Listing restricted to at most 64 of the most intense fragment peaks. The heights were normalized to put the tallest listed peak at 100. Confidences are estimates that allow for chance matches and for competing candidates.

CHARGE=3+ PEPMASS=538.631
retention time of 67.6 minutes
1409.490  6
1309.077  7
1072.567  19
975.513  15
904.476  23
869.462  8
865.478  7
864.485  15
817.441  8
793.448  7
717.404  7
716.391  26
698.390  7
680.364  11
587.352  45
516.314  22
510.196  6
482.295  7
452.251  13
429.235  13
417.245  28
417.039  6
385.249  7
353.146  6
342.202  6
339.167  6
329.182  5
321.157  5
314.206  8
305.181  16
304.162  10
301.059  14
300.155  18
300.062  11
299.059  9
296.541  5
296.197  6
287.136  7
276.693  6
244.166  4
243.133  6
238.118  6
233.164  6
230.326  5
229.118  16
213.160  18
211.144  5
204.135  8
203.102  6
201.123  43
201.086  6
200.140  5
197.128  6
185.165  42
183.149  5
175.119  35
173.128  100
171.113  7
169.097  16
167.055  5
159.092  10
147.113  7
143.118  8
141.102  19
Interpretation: SILDIPASTEAVIER, high, 99%
Modifications: none | Molecular formula: C70H120N18O25 | Cleavages seen: 13 of 14 | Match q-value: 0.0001 | Protein match: Next to BRCA1 gene 1 protein (MMYC01_202256, A0A175WAK3) | Residues: 44-58 | Precursor neutral mass: 1612.871 Da | Order taken from the database: S1-I2
Ion assignments: a2 173.128, y5 587.352, b2 201.123, internal VI-CO 185.165, y1 175.119, y3 417.245, y6 716.391, y8 904.476, y4 516.314, internal PA-CO 141.102, y10 1072.567, internal VI 213.160, internal EAV 300.155, internal PA 169.097, internal LD 229.118, y9 975.513, b4 429.235, y2 304.162, y7 817.441, internal AV-CO 143.118, b3 314.206, y6-H2O 698.390, y2-NH3 287.136, internal AV 171.113, internal EA 201.086, b3-H2O 296.197, internal ILD 342.202, internal IE 243.133, internal IP 211.144, internal IP-CO 183.149

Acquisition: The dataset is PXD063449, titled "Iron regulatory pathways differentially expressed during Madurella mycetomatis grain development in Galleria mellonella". In terms of species, the sample is from Madurella mycetomatis. Madurella mycetomatis grain formation was studied in a Galleria mellonella larval infection model by transcriptomics. Sample details: strain: MM55; material: mycelia; treatment: iron limitation; time: 7 days; medium: iron-deplete yeast nitrogen base with glucose and glutamine, pH 6.5; extract: SDS lysate, FASP tryptic digest. Digestion was done with trypsin. Setup: Q Exactive, HCD.